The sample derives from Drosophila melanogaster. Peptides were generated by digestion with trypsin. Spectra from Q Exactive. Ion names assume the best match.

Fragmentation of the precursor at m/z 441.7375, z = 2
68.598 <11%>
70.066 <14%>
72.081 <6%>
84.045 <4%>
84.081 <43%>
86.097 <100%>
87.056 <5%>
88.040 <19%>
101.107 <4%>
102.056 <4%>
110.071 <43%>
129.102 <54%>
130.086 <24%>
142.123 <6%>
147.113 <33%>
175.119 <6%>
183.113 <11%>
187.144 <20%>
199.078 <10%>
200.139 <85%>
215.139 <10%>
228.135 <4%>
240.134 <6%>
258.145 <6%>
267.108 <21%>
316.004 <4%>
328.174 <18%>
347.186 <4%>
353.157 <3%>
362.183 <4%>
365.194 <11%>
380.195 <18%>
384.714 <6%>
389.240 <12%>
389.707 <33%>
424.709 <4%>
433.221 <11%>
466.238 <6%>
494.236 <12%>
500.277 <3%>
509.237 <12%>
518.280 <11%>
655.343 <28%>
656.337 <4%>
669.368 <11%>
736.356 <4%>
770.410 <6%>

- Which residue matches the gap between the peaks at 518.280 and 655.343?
  The gap comes to 137.063. The residue that fits is histidine (H), residue mass 137.059.

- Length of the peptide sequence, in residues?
  7 amino acid residues.

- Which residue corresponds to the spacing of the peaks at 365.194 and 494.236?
  Measured gap 129.042 versus residue mass 129.043: a match to glutamate (E).

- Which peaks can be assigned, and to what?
  147.113 y(1) | 389.240 y(3) | 518.280 y(4) | 655.343 y(5) | 328.174 y(5)(2+) | 384.714 y(6)(2+) | 228.135 b(2) | 365.194 b(3) | 494.236 b(4) | 736.356 b(6) | 129.102 y(1)-H2O | 130.086 y(1)-NH3 | 258.145 y(2)-H2O | 500.277 y(4)-H2O | 347.186 b(3)-H2O | 87.056 a(1) | 200.139 a(2) | 466.238 a(4) | 433.221 precursor-NH3(2+) | 267.108 internal HE | 362.183 internal IHE-H2O | 380.195 internal IHE | 509.237 internal HEIE | 84.045 immonium E-H2O | 84.081 immonium K-NH3 | 86.097 immonium L/I | 101.107 immonium K | 102.056 immonium E | 110.071 immonium H

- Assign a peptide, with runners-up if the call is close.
  NIHEIEK
Reliability: 0.99

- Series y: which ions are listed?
  y1, y3, y4, y5 and y6.